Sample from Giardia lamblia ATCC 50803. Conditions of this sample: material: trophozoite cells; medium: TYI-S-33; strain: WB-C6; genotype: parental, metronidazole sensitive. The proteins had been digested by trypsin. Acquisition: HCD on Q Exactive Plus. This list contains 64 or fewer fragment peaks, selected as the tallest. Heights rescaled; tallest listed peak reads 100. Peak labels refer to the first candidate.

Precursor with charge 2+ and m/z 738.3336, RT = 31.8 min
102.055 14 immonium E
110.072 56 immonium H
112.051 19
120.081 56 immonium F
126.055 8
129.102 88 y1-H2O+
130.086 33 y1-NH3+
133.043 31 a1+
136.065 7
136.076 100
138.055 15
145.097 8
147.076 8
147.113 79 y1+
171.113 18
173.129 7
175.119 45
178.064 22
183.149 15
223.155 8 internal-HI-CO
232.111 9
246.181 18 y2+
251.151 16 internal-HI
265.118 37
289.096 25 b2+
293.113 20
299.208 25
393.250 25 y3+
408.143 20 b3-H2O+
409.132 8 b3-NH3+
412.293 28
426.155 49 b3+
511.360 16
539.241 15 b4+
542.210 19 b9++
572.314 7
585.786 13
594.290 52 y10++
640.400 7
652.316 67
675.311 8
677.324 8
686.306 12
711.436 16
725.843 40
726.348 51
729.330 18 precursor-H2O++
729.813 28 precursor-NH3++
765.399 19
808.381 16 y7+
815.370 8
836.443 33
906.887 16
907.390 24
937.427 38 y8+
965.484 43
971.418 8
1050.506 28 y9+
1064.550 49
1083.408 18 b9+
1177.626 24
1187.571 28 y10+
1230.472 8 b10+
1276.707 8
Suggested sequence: C(+57.02)QHIEENGDFVK, probability 99%
Mods: carbamidomethylation on C1; Formula: C62H94N18O22S; Explained intensity: 48%; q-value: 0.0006; Residues the ladder does not order: C1-Q2, E6-D9